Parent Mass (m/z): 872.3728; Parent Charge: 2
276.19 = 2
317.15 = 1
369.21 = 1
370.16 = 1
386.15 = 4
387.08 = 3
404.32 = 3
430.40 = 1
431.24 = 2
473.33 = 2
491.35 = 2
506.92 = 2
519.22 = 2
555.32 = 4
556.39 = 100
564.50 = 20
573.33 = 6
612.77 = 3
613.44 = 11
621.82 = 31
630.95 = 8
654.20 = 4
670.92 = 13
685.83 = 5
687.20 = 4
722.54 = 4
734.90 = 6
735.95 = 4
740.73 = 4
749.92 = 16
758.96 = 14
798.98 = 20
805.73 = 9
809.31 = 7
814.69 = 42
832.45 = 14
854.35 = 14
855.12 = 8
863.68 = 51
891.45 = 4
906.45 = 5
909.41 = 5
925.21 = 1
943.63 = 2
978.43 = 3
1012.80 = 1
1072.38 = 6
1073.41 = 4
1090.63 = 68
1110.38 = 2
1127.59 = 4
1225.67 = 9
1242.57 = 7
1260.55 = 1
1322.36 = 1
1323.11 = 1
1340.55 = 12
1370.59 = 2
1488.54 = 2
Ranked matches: {"[TMT6plex]-SRT[Phospho]PSASNDDQQE": "90%"}
Molecular formula: C62[13C]4H108N20[15N]O32P
Monoisotopic mass: 1742.7311 Da
Mass error: -0.1 ppm
Share of listed intensity explained: 71%
Bonds covered: 9 of 12
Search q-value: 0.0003
Species: Homo sapiens
Observed mass: 1742.731 Da
Peak assignments:
556.39: b3-H3PO4
1090.63: y10
863.68: parent-H2O^2
621.82: b10-H3PO4^2
798.98: b12^2
564.50: b9-H3PO4^2
749.92: b12-H3PO4^2
670.92: b10^2
1340.55: b10
613.44: b9^2
1225.67: b9
1242.57: b10-H3PO4
1072.38: y10-H2O
734.90: b11^2
685.83: b11-H3PO4^2
909.41: b6
906.45: y8
386.15: y3-H2O
654.20: b3
1127.59: b9-H3PO4
891.45: b6-H2O
978.43: b7-H2O
404.32: y3
1110.38: b8
519.22: y4
506.92: b8-H3PO4^2
473.33: b2
1370.59: b11-H3PO4
276.19: y2

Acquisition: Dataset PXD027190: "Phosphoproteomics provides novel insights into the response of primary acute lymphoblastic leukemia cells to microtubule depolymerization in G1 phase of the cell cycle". Species: Homo sapiens. Sample details: strain: ALL-5 primary acute lymphoblastic leukemia cells; material: cells (G1 phase, elutriated); health: acute lymphoblastic leukemia; medium: Iscove's Modified Dulbecco's Medium with supplements; extract: phosphopeptide enriched (TiO2 and Fe-NTA). Peptides were generated by digestion with trypsin. Note that the instrument was Orbitrap Fusion Lumos. Fragment masses are of low resolution, good to about 0.5 m/z.